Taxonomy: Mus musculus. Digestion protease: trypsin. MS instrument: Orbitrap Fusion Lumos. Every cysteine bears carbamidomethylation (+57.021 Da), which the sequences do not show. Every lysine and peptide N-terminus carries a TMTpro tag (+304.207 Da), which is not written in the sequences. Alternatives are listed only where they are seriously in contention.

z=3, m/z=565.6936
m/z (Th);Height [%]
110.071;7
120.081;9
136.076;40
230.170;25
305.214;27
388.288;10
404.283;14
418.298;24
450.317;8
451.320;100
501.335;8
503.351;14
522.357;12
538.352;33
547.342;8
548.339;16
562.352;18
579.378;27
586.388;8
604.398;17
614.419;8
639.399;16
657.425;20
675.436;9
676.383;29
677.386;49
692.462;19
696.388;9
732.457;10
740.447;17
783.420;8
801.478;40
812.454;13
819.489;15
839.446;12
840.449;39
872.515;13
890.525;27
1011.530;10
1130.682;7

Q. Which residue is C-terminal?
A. Lysine (K).

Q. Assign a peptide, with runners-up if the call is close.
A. VVTAGSAILQK
Estimated confidence: 99%

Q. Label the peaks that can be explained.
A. intact tag 305.214; b1 404.283; y1 451.320; b2 503.351; y2-NH3 562.352; y2 579.378; b3-H2O 586.388; b3 604.398; b4-H2O 657.425; b4 675.436; y3 692.462; b5 732.457; b6-H2O 801.478; b6 819.489; b7-H2O 872.515; b7 890.525
Probable second peptide in the scan: LEEYITTSK [z=3] - y2 538.352; b2 547.342; y3 639.399; b3 676.383; y4 740.447; b4 839.446